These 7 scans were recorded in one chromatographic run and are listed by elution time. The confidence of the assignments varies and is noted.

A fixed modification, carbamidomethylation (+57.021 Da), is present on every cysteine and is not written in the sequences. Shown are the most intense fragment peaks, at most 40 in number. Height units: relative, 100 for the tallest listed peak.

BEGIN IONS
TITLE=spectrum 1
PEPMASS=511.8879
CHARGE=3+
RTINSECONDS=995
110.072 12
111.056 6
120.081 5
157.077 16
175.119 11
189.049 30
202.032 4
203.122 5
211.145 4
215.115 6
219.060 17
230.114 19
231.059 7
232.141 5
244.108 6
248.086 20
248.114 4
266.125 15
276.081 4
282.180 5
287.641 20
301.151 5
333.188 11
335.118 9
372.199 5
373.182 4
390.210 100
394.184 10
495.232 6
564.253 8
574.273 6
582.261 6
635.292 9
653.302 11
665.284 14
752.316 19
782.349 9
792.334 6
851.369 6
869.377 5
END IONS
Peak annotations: no ion series assigned
Best hit: no confident match
Observed mass: 1532.642 Da

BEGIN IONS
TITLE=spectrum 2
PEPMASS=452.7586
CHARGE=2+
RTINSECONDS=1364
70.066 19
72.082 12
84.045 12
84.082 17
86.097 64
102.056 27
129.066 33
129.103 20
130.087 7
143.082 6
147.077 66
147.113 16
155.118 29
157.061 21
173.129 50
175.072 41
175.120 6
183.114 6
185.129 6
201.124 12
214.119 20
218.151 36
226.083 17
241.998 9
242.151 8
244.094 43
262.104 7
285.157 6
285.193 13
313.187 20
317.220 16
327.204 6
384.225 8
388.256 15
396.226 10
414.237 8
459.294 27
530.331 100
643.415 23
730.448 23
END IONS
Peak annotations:
ion	m/z
imm V	72.082
imm K-NH3	84.082
y1-H2O	129.103
y1-NH3	130.087
y1	147.113
y2-NH3	201.124
y2	218.151
b3	242.151
a4	285.193
b4	313.187
y3	317.220
Best hit: VAAASTSVAK 80%
Observed mass: 903.503 Da

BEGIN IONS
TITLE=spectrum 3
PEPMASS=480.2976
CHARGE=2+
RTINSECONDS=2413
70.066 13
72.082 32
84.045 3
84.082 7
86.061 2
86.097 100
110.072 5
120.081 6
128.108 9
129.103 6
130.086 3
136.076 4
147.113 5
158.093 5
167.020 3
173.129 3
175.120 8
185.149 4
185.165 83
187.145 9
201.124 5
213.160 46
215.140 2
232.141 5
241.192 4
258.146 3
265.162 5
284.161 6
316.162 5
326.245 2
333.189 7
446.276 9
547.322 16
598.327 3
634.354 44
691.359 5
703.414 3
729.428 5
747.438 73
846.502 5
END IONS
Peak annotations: no ion series assigned
Best hit: no reliable match
Observed mass: 958.581 Da

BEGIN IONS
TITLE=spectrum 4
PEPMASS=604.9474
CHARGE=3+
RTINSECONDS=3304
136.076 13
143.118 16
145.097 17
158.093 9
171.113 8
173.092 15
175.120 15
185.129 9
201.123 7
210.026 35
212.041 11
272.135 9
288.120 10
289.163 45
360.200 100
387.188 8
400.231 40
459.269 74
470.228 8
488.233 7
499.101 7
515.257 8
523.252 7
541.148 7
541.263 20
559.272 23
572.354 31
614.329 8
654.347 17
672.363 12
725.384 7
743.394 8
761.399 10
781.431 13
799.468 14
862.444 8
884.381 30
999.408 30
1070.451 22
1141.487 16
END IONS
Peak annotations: no ion series assigned
Best hit: not identified
Observed mass: 1811.820 Da

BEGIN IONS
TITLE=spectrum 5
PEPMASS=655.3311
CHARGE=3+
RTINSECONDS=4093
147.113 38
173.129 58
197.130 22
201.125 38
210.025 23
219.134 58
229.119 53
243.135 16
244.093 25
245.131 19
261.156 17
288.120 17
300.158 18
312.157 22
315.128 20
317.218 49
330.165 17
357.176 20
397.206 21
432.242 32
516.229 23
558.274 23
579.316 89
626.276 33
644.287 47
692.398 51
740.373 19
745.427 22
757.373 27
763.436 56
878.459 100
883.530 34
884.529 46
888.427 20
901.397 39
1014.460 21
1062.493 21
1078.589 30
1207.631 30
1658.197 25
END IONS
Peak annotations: no ion series assigned
Best hit: no confident match
Observed mass: 1962.971 Da
Part of the spectrum fits: IDTADQIESLDALFNGIK (3+), giving y1 147.113, b2 229.119, y3 317.218, b3 330.165, b5 516.229, b6 644.287, b7 757.373

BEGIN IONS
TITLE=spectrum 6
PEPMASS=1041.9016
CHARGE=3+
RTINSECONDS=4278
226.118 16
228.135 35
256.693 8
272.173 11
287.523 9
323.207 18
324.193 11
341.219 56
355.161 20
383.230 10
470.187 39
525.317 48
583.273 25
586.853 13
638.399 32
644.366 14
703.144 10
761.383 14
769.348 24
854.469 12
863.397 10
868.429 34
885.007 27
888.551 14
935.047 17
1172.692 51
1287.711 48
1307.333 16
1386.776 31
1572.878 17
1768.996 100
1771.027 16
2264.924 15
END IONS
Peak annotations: no ion series assigned
Best hit: no confident match
Observed mass: 3122.683 Da

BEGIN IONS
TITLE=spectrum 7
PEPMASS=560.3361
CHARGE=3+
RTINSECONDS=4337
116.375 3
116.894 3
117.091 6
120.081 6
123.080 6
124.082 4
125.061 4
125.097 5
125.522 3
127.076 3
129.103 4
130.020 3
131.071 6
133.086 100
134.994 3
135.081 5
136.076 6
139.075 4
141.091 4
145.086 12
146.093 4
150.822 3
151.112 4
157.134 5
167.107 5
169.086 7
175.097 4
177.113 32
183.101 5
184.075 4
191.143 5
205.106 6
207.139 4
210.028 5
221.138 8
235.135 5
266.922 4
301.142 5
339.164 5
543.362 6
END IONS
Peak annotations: no ion series assigned
Best hit: no confident match
Observed mass: 1677.986 Da

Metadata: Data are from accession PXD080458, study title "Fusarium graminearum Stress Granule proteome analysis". Material from Fusarium graminearum was analysed. Sample details: extract: stress granule-enriched fraction. The digestion used trypsin. Run on Q Exactive.